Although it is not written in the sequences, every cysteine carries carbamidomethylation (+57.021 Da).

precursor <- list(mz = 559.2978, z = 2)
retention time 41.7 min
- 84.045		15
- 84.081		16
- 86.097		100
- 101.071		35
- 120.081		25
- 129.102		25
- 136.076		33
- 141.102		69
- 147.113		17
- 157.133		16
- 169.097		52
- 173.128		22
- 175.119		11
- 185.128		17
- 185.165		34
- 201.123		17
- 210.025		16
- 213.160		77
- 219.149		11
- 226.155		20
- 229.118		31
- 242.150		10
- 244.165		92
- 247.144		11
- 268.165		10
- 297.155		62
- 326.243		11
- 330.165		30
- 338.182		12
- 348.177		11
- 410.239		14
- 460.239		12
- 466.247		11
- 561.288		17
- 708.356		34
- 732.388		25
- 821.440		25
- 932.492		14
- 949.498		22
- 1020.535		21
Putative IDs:
- PAQLFTSEPK | near certain, 99%
Modified residues: none | Elemental formula: C51H80N12O16 | Precursor mass error: -0.4 ppm | Explained intensity: 63% | Cleavages seen: 8 of 9 | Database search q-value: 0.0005 | Organism: Porites lobata | Neutral mass: 1116.581 Da | Residues whose order the peaks leave open: S7-E8
Peak labels: {"E-H2O immonium": 84.045, "K-NH3 immonium": 84.081, "L/I immonium": 86.097, "Q immonium": 101.071, "F immonium": 120.081, "y1-H2O+": 129.102, "a2+": 141.102, "y1+": 147.113, "b2+": 169.097, "y2-H2O+": 226.155, "internal QL": 242.150, "y2+": 244.165, "b3+": 297.155, "b4+": 410.239, "y4+": 460.239, "y8-H2O++": 466.247, "y5+": 561.288, "y6+": 708.356, "y7+": 821.440, "y8+": 949.498, "y9+": 1020.535}

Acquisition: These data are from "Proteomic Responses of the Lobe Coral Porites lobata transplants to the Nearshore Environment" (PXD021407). Source organism: Porites lobata. Sample details: material: coral fragment; extract: host S9 post-mitochondrial protein fraction, tryptic digest. Protein cleavage by trypsin. Spectra from Q Exactive, fragmentation method HCD.